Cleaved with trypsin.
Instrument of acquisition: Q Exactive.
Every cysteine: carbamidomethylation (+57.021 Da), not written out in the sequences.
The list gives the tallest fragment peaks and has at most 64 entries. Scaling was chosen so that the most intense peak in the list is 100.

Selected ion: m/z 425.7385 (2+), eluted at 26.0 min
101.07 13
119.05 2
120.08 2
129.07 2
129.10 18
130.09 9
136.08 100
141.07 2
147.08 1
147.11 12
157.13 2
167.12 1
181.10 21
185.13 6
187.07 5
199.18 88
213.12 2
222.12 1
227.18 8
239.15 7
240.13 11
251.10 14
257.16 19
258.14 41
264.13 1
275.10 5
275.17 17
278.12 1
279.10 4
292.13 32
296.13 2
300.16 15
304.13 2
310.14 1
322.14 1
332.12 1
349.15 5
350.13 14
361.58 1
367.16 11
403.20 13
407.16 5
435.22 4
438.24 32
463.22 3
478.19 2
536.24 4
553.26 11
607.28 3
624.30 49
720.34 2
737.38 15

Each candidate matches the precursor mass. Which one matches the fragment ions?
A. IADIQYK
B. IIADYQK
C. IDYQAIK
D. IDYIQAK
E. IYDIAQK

Option B. Matched ions (b and y): 5 for A, 7 for B, 2 for C, 2 for D and 3 for E.

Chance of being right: 0.99
Peak annotations:
mz,ion
101.07,imm Q
129.10,y1-H2O
130.09,y1-NH3
136.08,imm Y
147.11,y1
157.13,int(IA-CO)
185.13,int(IA)
187.07,int(AD)
199.18,a2
227.18,b2
251.10,int(DY-CO)
257.16,y2-H2O
258.14,y2-NH3
264.13,int(YQ-CO)
275.17,y2
279.10,int(DY)
292.13,int(YQ)
300.16,int(IAD)
350.13,int(ADY)
407.16,int(DYQ)
438.24,y3
463.22,int(IADY)
478.19,int(ADYQ)
536.24,y4-NH3
553.26,y4
607.28,y5-NH3
624.30,y5
737.38,y6